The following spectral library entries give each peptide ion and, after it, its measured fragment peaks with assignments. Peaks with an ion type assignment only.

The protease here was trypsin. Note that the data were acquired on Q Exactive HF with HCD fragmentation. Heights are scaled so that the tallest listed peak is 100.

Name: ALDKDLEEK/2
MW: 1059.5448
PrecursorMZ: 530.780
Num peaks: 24
102.055 9 imm E
129.102 74 y1-H2O
130.086 29 y1-NH3
147.113 49 y1
157.134 100 a2
185.128 29 b2
201.124 9 int LD-CO
229.119 10 int LD
244.129 14 int DK
258.145 27 y2-H2O
272.160 9 a3
276.155 21 y2
300.155 19 b3
381.207 7 y6++
387.186 6 y3-H2O
438.719 15 y7++
495.261 18 y8++
518.282 13 y4
543.277 8 b5
633.307 20 y5
761.405 17 y6
785.405 6 b7
858.417 6 y7-H2O
876.431 43 y7
Estimated probability: 0.99

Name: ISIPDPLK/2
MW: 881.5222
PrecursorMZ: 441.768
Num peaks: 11
129.102 21 y1-H2O
130.086 17 y1-NH3
147.113 32 y1
173.128 28 a2
183.114 12 b2-H2O
201.124 41 b2
310.138 9 int PDP
357.249 100 y3
569.330 85 y5
682.413 18 y6
769.445 31 y7
Estimated probability: 0.99

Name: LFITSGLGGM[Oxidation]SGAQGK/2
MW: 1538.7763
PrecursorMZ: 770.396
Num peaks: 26
120.081 35 imm F
129.102 9 y1-H2O
147.113 8 y1
197.128 6 int IT-H2O
204.134 14 y2
215.139 16 int IT
233.164 77 a2
261.159 100 b2
314.182 5 y3-H2O
315.167 8 y3-NH3
332.193 10 y3
374.243 9 b3
460.250 6 y5
547.281 10 y6
601.336 5 b6-H2O
687.345 7 y8-CH4SO
744.358 17 y9-CH4SO
751.335 10 y8
808.361 33 y9
914.462 9 y11-CH4SO
921.445 8 y10
978.470 18 y11
1065.507 22 y12
1102.542 15 y13-CH4SO
1166.542 29 y13
1215.625 8 y14-CH4SO
Estimated probability: 0.99

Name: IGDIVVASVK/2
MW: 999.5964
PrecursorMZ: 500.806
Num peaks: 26
129.102 15 y1-H2O
130.087 9 y1-NH3
143.118 23 a2
147.113 24 y1
159.076 6 int AS
171.113 47 b2
185.165 8 int IV-CO
199.144 6 int VV
201.123 36 int DI-CO
213.160 8 int IV
229.118 12 int DI
246.181 12 y2
258.145 13 a3
286.140 96 b3
328.187 11 int DIV
333.214 30 y3
357.214 11 int VVAS
371.229 23 a4
385.208 23 int GDIV
399.222 6 b4
404.251 34 y4
503.319 44 y5
602.388 59 y6
715.474 19 y7
830.499 28 y8
887.520 100 y9
Estimated probability: 0.99

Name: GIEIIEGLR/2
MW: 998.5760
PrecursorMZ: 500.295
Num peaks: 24
102.055 10 imm E
143.118 100 a2
158.092 4 y1-NH3
171.113 48 b2
175.119 12 y1
187.072 1 int EG
215.139 11 int IE-CO
225.123 2 int IE-H2O
243.134 8 int IE
271.176 2 y2-NH3
294.179 3 y5++
300.155 22 b3
328.197 3 y3-NH3
345.224 21 y3
385.244 2 a4
413.239 4 b4
456.255 3 y4-H2O
457.241 2 y4-NH3
474.267 23 y4
491.288 2 prec-H2O++
587.351 38 y5
700.435 28 y6
811.463 5 y7-H2O
829.476 33 y7
Estimated probability: 0.99